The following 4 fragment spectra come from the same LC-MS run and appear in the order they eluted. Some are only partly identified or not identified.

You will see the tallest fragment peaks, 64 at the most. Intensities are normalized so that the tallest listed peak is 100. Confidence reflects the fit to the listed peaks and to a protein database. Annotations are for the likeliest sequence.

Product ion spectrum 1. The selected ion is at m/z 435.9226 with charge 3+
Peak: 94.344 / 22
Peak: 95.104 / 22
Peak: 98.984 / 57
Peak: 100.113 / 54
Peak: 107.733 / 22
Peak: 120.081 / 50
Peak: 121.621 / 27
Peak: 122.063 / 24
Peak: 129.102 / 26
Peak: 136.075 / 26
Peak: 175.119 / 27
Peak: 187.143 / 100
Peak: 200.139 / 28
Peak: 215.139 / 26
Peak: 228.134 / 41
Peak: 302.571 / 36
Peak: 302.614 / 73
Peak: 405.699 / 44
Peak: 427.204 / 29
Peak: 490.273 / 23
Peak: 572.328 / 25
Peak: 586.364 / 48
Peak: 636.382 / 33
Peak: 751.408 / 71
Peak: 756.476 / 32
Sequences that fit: unidentified

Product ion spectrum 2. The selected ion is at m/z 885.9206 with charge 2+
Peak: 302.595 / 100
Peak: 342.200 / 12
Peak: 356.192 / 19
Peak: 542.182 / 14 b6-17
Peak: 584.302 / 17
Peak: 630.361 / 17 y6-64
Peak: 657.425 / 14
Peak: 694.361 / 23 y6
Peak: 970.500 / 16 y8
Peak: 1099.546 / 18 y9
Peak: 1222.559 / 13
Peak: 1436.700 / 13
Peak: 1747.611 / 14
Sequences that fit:
- SGENGNLELYGPM[+15.9949]VFK: low

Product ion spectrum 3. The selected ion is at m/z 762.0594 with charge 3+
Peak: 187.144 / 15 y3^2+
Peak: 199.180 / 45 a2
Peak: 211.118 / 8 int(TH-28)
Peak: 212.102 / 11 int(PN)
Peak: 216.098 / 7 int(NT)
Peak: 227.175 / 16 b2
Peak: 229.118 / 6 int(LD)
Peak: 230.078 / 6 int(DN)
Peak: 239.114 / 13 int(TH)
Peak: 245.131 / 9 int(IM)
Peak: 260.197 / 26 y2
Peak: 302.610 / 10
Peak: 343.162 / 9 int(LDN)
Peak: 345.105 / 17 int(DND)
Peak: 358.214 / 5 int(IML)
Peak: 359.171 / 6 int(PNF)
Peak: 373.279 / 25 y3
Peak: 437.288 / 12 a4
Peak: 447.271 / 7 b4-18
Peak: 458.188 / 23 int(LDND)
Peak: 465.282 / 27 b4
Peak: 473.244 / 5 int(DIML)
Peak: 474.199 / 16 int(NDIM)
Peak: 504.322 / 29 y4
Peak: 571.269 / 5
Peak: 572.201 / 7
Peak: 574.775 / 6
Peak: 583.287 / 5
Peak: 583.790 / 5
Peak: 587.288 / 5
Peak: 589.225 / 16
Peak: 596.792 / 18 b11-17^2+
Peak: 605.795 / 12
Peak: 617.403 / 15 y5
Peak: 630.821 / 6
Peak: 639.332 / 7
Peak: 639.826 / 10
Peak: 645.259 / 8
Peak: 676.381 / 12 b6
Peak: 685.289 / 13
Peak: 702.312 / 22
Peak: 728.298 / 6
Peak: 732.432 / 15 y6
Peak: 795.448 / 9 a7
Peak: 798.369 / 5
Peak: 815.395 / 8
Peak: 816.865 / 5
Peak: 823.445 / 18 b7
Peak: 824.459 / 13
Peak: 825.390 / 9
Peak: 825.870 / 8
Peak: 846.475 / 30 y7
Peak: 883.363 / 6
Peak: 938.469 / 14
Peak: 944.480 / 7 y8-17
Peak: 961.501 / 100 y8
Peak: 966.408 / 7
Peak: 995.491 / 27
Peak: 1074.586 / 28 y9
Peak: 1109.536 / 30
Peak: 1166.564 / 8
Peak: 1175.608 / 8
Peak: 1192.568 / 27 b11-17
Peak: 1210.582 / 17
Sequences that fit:
- IITHPNFNGNTLDNDIMLIK isolated at M+1: high

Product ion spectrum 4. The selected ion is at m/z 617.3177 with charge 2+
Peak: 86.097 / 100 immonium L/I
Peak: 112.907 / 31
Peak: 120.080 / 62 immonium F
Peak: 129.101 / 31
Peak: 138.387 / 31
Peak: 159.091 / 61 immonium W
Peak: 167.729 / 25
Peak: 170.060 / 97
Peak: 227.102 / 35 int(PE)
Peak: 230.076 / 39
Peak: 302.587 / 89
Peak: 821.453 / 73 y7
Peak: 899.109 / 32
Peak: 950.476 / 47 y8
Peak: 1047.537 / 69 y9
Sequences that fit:
- WPEATVFRLD: moderate

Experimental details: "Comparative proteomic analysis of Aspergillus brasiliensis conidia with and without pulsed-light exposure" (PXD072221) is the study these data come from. Sample species: Aspergillus brasiliensis CBS 101740. Conditions of this sample: strain: CBS 101740; material: conidia; treatment: untreated control; dose: 0 J/cm2. The protease here was trypsin. Instrument = Q Exactive HF.